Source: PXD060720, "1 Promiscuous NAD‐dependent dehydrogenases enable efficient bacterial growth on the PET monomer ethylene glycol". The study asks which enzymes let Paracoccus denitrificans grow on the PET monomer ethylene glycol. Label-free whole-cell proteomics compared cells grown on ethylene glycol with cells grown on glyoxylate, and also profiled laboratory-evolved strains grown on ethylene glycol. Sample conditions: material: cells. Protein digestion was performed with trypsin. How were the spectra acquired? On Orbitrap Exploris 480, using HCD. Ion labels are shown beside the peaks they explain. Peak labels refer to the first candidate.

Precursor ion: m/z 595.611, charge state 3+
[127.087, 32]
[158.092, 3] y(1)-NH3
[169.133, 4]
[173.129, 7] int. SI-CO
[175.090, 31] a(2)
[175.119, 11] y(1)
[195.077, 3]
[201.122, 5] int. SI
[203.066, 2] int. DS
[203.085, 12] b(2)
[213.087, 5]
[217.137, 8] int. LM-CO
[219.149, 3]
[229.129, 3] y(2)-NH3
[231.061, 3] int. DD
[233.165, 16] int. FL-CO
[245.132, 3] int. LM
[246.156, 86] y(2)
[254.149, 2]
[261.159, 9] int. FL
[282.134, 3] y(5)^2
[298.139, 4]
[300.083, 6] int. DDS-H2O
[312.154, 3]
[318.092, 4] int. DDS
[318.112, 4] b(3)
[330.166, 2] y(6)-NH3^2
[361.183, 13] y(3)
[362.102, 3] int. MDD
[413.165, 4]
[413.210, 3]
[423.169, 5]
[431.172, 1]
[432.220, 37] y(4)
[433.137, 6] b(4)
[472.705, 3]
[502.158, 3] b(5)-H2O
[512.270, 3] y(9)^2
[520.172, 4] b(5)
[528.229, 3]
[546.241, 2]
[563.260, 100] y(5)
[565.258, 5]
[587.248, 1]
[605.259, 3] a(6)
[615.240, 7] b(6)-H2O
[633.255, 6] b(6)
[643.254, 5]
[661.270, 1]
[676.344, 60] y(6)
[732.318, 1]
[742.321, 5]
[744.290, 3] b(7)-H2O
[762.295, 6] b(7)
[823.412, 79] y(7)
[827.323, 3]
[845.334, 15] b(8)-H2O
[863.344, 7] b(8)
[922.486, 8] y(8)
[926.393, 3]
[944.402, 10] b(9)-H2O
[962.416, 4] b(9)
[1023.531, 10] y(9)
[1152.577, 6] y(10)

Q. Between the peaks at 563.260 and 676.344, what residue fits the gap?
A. It works out to 113.084, which fits leucine or isoleucine (L/I) (residue mass 113.084).

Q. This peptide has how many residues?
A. Peptide length = 16 residues.

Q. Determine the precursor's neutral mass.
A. First m/z − 1.00728, then × 3: 1783.811 Da.

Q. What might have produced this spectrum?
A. {"AMDDSIETVFLMADAR": 0.99}

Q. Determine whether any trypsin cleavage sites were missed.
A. None were missed.